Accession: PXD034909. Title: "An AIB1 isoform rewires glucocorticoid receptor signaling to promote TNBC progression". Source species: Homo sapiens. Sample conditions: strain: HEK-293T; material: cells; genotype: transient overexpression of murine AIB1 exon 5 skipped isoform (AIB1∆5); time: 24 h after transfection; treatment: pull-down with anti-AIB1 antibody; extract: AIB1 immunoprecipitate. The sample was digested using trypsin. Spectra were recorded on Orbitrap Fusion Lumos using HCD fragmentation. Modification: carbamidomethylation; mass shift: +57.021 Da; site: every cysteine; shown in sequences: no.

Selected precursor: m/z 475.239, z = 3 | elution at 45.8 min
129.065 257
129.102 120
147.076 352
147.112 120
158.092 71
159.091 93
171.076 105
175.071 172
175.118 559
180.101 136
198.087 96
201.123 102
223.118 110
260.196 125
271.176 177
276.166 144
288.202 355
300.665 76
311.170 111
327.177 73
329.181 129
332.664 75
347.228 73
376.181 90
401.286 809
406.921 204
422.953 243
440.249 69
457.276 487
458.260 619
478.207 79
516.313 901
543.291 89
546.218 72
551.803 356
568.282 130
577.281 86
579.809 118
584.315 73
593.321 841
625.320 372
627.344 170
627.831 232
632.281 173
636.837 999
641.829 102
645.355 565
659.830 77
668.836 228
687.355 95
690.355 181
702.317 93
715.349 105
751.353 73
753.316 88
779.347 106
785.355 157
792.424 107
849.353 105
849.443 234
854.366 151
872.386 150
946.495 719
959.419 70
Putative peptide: SSM[Oxidation]RPGFEDIIR
Estimated probability: 0.99
Alternatives: n/a
PTMs: oxidation on M3
Monoisotopic mass: 1422.6925 Da
Share of listed intensity explained: 63%
Cleavages seen: 11 of 11
Source protein: Nuclear receptor coactivator 3 (NCOA3, Q9Y6Q9)
Residues: 287-298
Measured neutral mass: 1422.695 Da
Explained peaks: 636.837 -> y11-CH4SO 2+, 516.313 -> y4, 593.321 -> y10-CH4SO 2+, 401.286 -> y3, 946.495 -> y8, 645.355 -> y5, 175.118 -> y1, 625.320 -> y10 2+, 551.803 -> y9 2+, 288.202 -> y2, 147.076 -> a2, 849.443 -> y7, 668.836 -> y11 2+, 271.176 -> y2-NH3, 632.281 -> b6, 175.071 -> b2, 627.344 -> y5-H2O, 568.282 -> b6-CH4SO, 792.424 -> y6, 779.347 -> b7, 715.349 -> b7-CH4SO, 543.291 -> y9-NH3 2+, 478.207 -> b4, 659.830 -> y11-H2O 2+, 751.353 -> a7, 546.218 -> PGFED internal, 158.092 -> y1-NH3, 959.419 -> b9-CH4SO